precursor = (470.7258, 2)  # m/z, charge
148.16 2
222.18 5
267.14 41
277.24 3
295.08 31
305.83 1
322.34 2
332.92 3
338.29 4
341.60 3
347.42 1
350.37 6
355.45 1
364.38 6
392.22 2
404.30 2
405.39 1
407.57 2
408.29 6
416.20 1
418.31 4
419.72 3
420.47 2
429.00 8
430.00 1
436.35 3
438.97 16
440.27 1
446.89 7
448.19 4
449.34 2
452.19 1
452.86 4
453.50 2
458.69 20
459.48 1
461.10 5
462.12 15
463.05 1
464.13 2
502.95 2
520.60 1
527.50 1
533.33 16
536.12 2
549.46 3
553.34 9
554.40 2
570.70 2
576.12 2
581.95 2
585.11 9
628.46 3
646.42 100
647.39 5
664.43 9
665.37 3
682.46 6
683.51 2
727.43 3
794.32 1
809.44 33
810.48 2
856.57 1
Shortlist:
1. MYLDAAEK | confident
Mods: none; Chemical formula: C41H65N9O14S; Calculated mass: 939.4372 Da; Mass error: -0.1 ppm; Share of listed intensity explained: 57%; Cleavages seen: 5 of 7; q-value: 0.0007; From protein: Small ribosomal subunit protein uS15 (rpsO, Q8A418); Species: Bacteroides thetaiotaomicron
Peak assignments: y4 = 418.31, y5 = 533.33, y6 = 646.42, y7 = 809.44, b2 = 295.08, b3 = 408.29, b6 = 665.37, y6-H2O = 628.46, b2-H2O = 277.24, a2 = 267.14, p-H2O++ = 462.12, y7 isotope = 810.48

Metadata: This one is from Bacteroides thetaiotaomicron. Experimental condition: strain: 3731. The digestion used trypsin. Spectra were recorded on LTQ Orbitrap Classic using CID fragmentation. Fragments were measured at unit resolution, so match them within 0.5 m/z.